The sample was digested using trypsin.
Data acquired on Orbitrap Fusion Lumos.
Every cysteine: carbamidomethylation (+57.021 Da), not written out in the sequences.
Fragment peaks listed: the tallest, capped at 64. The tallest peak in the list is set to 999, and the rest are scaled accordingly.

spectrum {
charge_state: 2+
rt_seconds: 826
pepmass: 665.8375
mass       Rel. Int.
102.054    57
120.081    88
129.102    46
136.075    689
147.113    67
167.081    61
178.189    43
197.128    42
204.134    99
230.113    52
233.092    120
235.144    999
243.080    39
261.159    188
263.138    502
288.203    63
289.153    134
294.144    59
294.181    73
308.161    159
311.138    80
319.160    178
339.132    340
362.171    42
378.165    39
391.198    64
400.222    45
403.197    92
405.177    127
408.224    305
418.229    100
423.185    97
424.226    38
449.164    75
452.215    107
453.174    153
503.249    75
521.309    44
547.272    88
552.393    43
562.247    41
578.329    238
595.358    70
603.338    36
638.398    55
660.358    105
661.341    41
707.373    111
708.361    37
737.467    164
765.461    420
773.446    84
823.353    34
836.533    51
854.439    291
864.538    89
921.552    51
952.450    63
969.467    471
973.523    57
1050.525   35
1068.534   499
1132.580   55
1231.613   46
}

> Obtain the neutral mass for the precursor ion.
Multiplying (m/z − 1.00728) by 2 gives a neutral mass of 1329.660 Da.

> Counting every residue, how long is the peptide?
The peptide is 11 residues long.

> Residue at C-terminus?
K (lysine).

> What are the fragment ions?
{"147.113": "y1 +K", "294.181": "y2 +F", "408.224": "y3 +N", "521.309": "y4 +I", "578.329": "y5 +G", "707.373": "y6 +E", "854.439": "y7 +F", "969.467": "y8 +D", "1068.534": "y9 +V", "263.138": "b2 +VY", "129.102": "y1-H2O", "391.198": "y3-NH3", "1050.525": "y9-H2O", "235.144": "a2", "362.171": "internal-VDF", "378.165": "internal-YVD", "449.164": "internal-DFEG", "102.054": "imm. E", "120.081": "imm. F", "136.075": "imm. Y"}

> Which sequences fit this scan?
VYVDFEGINFK
Match probability: 99%
Other possibilities: none in contention